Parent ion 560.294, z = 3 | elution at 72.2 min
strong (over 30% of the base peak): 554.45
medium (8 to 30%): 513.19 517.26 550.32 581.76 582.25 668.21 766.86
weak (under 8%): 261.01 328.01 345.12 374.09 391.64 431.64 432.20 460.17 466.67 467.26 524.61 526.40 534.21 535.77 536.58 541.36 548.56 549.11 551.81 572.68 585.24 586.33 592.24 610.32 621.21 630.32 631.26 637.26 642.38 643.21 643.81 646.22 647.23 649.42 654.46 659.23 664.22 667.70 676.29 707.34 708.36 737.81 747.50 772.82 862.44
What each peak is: precursor-H2O+++ 554.45; y5+ 517.26; b10++ 582.25; b14++ or y14-H2O++ 766.86; b12++ 668.21; y9++ 513.19; b5+ 541.36; b8++ 466.67; b6+ 654.46; y8++ 431.64; y7++ 374.09; y4+ 460.17
Best match: KLEAVIYDTEGDPTK, 99%
Modifications: none | Elemental formula: C74H119N17O27 | Theoretical neutral mass: 1677.8461 Da | Backbone bonds with an ion: 7 of 14 | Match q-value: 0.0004 | Protein: Extracellular ligand-binding receptor (dsmv_0921, S7U6Z0) | Position in protein: 74-88 | Order taken from the database: K1-V5, T9-E10, P13-K15

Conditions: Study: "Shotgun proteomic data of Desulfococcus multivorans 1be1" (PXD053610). Sample species: Desulfococcus multivorans DSM 2059. Conditions of this sample: strain: 1be1 (DSM 2059); material: cells; extract: whole-cell lysate, tryptic digest (soluble proteins, shotgun). Digested with trypsin. MS instrument: Bruker Daltonics amaZon series. Fragment masses are of low resolution, good to about 0.5 m/z.